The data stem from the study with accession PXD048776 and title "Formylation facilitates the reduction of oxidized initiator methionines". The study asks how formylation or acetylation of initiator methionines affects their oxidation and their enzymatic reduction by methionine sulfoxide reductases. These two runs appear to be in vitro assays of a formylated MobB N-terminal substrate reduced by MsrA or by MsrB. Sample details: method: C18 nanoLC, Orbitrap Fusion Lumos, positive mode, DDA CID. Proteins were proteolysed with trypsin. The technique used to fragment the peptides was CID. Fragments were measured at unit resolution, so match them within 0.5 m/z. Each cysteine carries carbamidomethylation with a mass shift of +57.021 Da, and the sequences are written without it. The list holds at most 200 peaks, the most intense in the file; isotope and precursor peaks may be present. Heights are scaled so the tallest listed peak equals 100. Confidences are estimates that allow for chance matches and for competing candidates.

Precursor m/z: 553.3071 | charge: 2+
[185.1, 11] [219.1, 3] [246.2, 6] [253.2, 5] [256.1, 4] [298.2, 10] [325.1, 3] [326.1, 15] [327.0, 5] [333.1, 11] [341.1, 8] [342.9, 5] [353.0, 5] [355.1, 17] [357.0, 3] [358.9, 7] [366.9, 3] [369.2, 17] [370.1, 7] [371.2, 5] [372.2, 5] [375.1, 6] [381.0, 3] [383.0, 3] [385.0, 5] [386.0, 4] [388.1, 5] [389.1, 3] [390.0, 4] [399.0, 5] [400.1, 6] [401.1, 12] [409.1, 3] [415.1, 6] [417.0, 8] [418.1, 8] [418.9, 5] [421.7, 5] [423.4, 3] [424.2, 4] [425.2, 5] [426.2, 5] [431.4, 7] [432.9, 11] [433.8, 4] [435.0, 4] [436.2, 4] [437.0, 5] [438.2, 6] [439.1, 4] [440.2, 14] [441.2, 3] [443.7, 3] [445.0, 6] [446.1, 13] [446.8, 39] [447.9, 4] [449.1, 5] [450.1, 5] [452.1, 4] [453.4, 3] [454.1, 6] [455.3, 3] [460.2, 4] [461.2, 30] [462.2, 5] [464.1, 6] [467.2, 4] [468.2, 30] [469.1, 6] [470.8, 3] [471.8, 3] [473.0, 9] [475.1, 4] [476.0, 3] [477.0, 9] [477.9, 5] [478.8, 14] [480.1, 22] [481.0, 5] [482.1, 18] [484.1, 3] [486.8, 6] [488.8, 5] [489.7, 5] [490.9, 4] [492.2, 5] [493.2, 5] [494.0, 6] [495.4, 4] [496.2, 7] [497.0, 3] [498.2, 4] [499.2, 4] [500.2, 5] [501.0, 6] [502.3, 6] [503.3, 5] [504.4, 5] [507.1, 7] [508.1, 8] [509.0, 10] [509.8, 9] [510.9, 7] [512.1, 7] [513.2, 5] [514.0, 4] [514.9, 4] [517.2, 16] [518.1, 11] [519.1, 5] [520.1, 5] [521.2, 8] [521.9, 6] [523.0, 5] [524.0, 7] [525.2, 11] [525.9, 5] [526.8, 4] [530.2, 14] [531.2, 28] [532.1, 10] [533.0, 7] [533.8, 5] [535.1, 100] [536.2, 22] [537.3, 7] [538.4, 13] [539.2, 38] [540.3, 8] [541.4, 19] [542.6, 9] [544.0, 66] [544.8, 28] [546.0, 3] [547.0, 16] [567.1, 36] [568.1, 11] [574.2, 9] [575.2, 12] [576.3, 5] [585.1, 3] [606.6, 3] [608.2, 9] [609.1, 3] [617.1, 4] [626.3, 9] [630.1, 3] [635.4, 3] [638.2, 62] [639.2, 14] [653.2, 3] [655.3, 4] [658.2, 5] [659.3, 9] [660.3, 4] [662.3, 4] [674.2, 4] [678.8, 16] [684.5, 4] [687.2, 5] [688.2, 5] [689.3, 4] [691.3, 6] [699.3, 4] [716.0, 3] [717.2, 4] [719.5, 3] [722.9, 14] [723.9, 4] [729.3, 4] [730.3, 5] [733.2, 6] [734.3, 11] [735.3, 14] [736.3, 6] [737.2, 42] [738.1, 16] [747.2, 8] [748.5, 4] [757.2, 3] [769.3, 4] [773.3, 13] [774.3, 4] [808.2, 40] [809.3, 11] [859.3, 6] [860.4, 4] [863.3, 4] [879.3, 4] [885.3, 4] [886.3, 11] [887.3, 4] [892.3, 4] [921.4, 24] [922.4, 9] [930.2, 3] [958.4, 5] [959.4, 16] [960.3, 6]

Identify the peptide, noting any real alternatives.
IAIAVASM(ox)WK (prob. 99%)

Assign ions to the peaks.
b2+ 185.1
b3+ 298.2
y2+ 333.1
a4+ 341.1
b4+ 369.2
y8++ 461.2
b5+ 468.2
b5+ isotope 469.1
y3+ 480.1
y3+ isotope 481.0
b6+ 539.2
b6+ isotope 540.3
parent-H2O++ 544.0
y4+ 567.1
y4+ isotope 568.1
b7-H2O+ 608.2
b7-H2O+ isotope 609.1
b7+ 626.3
y5+ 638.2
y5+ isotope 639.2
y6+ 737.2
y6+ isotope 738.1
b8+ 773.3
b8+ isotope 774.3
y7+ 808.2
y7+ isotope 809.3
y8+ 921.4
y8+ isotope 922.4
b9+ 959.4
b9+ isotope 960.3

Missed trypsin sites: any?
Count: 0.